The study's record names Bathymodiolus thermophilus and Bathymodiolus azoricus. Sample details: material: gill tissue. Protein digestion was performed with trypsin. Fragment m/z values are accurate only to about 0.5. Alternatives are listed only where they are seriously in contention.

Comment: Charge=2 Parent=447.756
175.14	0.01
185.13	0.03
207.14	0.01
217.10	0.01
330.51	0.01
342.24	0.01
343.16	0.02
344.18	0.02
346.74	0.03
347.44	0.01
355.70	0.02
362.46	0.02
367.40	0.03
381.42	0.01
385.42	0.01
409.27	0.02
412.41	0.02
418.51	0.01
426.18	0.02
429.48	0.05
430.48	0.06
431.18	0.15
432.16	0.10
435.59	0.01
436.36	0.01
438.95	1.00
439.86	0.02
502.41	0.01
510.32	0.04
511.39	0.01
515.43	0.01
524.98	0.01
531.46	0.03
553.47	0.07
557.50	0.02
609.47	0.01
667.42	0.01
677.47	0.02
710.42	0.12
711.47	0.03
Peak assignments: 409.27 y3, 510.32 y4, 710.42 y6, 185.13 b2, 346.74 y6-H2O 2+, 367.40 b4-H2O, 438.95 precursor-H2O 2+, 511.39 y4 isotope, 711.47 y6 isotope
Peptide: IATVTYAR
Assignment confidence: probable
Calculated mass: 893.4971 Da; Share of listed intensity explained: 62%; Backbone bonds with an ion: 3 of 7; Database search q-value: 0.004; Neutral mass: 893.497 Da